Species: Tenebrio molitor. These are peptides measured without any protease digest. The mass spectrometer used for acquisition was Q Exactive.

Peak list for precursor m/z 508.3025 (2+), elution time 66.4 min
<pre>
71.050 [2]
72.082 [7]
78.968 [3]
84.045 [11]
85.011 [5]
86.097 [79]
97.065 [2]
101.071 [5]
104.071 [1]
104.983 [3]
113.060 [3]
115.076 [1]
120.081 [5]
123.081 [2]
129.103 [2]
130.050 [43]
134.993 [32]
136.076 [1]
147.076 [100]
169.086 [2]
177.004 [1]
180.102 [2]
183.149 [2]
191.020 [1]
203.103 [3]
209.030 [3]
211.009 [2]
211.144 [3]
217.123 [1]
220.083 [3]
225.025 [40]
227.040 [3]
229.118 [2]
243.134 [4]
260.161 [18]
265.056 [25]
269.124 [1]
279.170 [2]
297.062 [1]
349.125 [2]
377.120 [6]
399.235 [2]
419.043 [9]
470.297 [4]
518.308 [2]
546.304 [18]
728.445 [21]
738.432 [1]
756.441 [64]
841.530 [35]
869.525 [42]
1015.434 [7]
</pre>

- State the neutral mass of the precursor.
  Applying (m/z − 1.00728) × 2 yields 1014.590 Da.

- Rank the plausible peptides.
    ERLFPLIQ (prob. 85%)
  RELFPLIQ (prob. 5%)
The order of two neighbouring residues is in doubt.

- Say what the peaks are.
  147.076: y1 +Q
260.161: y2 +I
470.297: y4 +PL
399.235: b3 +ERL
546.304: b4 +F
756.441: b6 +PL
869.525: b7 +I
130.050: y1-NH3
243.134: y2-NH3
269.124: b2-NH3
738.432: b6-H2O
518.308: a4
728.445: a6
841.530: a7
183.149: int(PL-CO)
211.144: int(PL)
84.045: imm E-H2O
86.097: imm L/I
101.071: imm Q
120.081: imm F